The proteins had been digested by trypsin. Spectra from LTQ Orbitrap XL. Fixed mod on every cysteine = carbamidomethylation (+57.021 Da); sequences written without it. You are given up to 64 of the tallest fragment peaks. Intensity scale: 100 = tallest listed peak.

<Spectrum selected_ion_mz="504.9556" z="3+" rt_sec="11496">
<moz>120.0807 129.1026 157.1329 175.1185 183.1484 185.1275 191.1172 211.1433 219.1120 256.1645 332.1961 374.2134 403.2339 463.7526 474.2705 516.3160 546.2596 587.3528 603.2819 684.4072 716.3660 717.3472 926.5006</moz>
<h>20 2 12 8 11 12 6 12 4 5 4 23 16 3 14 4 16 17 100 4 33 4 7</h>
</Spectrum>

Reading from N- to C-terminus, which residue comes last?
Arginine (R)

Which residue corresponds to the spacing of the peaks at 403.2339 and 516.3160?
The observed gap, 113.0821, agrees with the residue mass of leucine or isoleucine (L/I), 113.0841.

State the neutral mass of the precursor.
1511.845 Da, calculated as (m/z − 1.00728) × 3.

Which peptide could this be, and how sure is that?
LAAFIAPLIGGDAQR (confident, 99%)

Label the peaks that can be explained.
* 175.1185 = y1
* 374.2134 = y3
* 546.2596 = y5
* 603.2819 = y6
* 716.3660 = y7
* 926.5006 = y9
* 463.7526 = y9++
* 185.1275 = b2
* 256.1645 = b3
* 403.2339 = b4
* 516.3160 = b5
* 587.3528 = b6
* 684.4072 = b7
* 157.1329 = a2
* 183.1484 = internal PL-CO
* 191.1172 = internal AF-CO
* 211.1433 = internal PL
* 219.1120 = internal AF
* 332.1961 = internal AFI
* 120.0807 = imm. F

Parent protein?
Glycine--tRNA ligase beta subunit (glyS, Q88RR9), residues 366 to 380.